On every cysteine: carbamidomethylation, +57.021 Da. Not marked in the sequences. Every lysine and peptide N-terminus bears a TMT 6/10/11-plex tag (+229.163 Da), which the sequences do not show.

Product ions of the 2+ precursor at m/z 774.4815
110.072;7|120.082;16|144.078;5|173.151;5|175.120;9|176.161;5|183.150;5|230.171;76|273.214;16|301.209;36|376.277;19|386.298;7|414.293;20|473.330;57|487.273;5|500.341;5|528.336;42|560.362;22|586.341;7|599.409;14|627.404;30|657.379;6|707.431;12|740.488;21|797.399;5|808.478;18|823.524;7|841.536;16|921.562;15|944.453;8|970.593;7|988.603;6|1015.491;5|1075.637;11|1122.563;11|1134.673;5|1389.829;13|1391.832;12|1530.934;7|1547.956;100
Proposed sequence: ALNVLTFSPK [0.99]
Modified residues: only the fixed ones
Formula: C67[13C]8H124N14[15N]2O18
Monoisotopic mass: 1546.9489 Da
Error: -0.3 ppm
Matched intensity: 83%
Measured neutral mass: 1546.948 Da
Residues the ladder does not order: none
Fragment matches:
m/z 1547.956: p
m/z 230.171: cleaved tag
m/z 473.330: y2
m/z 528.336: b3
m/z 301.209: b1
m/z 627.404: b4
m/z 560.362: y3
m/z 740.488: b5
m/z 414.293: b2
m/z 376.277: y1
m/z 808.478: y5
m/z 841.536: b6
m/z 120.082: Imm-F
m/z 273.214: a1
m/z 921.562: y6
m/z 599.409: a4
m/z 707.431: y4
m/z 1075.637: b8
m/z 386.298: a2
m/z 823.524: b6-H2O
m/z 970.593: b7-H2O
m/z 988.603: b7
m/z 1134.673: y8
m/z 500.341: a3

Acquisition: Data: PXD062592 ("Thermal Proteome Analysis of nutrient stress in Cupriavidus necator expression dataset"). Sample from Cupriavidus necator H16. Sample details: strain: H16; material: cells. The proteins underwent trypsin digestion. Which instrument? Q Exactive. The software merged each recognised isotope cluster into one peak at charge 1.